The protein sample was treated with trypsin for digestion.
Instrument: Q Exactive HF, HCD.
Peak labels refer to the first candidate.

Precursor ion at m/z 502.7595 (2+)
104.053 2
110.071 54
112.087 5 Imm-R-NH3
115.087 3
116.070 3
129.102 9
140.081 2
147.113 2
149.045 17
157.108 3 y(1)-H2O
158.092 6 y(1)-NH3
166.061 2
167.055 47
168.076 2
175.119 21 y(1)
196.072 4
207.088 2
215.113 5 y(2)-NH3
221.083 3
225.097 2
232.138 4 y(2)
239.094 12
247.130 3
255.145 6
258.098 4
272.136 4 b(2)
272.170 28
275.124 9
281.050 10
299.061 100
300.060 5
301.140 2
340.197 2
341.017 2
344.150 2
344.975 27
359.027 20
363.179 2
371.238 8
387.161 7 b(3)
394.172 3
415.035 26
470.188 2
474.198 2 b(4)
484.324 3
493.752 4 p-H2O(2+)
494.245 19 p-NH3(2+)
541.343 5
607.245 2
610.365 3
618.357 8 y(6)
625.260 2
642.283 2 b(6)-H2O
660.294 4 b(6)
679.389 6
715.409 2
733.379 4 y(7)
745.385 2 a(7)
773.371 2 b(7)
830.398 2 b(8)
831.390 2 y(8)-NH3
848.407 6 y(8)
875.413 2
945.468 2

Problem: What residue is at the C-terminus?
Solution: It is arginine (R).

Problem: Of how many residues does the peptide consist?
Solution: The peptide has 9 residues.

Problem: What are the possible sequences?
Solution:
#1 RDDSVSLGR, secure